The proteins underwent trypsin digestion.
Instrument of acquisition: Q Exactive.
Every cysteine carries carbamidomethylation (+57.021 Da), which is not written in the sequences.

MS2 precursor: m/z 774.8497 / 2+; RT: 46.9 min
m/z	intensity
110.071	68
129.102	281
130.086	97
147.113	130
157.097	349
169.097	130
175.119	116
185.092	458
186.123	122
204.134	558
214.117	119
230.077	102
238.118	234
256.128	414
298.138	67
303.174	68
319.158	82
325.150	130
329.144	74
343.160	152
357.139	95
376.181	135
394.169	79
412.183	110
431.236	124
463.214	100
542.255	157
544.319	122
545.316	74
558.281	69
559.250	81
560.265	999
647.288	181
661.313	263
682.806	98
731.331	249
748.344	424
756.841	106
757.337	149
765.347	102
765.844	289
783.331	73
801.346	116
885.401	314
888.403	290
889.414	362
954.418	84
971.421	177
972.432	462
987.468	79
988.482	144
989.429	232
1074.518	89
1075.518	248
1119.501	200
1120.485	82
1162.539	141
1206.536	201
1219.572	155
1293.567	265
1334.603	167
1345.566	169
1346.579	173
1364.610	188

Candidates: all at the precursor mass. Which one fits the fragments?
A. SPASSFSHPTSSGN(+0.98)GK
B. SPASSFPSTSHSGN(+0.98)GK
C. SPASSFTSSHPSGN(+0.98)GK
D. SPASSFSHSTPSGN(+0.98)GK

Answer: D, SPASSFSHSTPSGN(+0.98)GK. Compare the matched b and y ions: 21 for A, 18 for B, 20 for C and 23 for D.

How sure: near certain
Peak assignments: Imm-H (110.071), y1-18 (129.102), y1-17 (130.086), y1 (147.113), a2 (157.097), internal PA (169.097), b2 (185.092), y2-18 (186.123), y2 (204.134), internal GN(+0.98)G (230.077), b3-18 (238.118), b3 (256.128), y3 (319.158), b4-18 (325.150), b4 (343.160), internal PSGN(+0.98) (357.139), y4 (376.181), b5-18 (412.183), y5 (463.214), y6-18 (542.255), b6-18 (559.250), y6 (560.265), y13(2+) (647.288), y7 (661.313), y14(2+) (682.806), y15(2+) (731.331), y8 (748.344), prec-18(2+) (765.844), b8 (801.346), y9 (885.401), y10-18 (954.418), b10-18 (971.421), y10 (972.432), b10 (989.429), y11 (1119.501), y12 (1206.536), y13 (1293.567), b14 (1345.566), b14 M+1 (1346.579), y14 (1364.610)